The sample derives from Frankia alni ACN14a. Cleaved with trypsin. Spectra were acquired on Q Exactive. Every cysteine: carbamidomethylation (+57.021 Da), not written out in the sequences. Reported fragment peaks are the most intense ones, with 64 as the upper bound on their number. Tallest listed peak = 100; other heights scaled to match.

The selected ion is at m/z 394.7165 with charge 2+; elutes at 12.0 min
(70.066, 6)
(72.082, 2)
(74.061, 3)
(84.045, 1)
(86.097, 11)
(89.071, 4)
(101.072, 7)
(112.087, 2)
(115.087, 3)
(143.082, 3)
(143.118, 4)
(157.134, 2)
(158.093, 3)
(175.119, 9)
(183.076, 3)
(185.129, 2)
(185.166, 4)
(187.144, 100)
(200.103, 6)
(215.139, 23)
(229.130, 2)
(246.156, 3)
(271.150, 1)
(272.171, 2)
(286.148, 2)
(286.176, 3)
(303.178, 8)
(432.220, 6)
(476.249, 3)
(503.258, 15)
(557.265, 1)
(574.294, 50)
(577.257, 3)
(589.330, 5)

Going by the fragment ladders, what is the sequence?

The precursor's neutral mass is 787.418 Da, given m/z 394.7165 and charge 2+.

Stepping through the y ions from the C-terminus, beginning from water plus a proton (19.018):
y1 175.119: +156.101 = R
y2 246.156: +71.037 = A
y3 303.178: +57.022 = G
y4 432.220: +129.042 = E
y5 503.258: +71.038 = A
y6 574.294: +71.036 = A
Remainder from the last y ion to MH+: 214.13 = possibly L/I + T

b ions read from the N-terminal end; the starting point is a proton (1.007):
b2 215.139: +214.132 = possibly L/I + T
b3 286.176: +71.037 = A

Partial sequence: [gap 214.132]AAEGAR.

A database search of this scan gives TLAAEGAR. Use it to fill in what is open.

TL accounts for the 214.132 gap (calc. 214.132).
Peptide mass: 787.419 Da (calculated).

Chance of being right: 99%
Ion assignments: 175.119 -> y1, 246.156 -> y2, 303.178 -> y3, 432.220 -> y4, 503.258 -> y5, 574.294 -> y6, 215.139 -> b2, 286.176 -> b3, 158.093 -> y1-NH3, 229.130 -> y2-NH3, 286.148 -> y3-NH3, 557.265 -> y6-NH3, 74.061 -> a1, 187.144 -> a2, 115.087 -> internal AA-CO, 143.082 -> internal AA, 157.134 -> internal LA-CO, 185.129 -> internal LA, 84.045 -> imm. E-H2O, 86.097 -> imm. L/I, 112.087 -> imm. R-NH3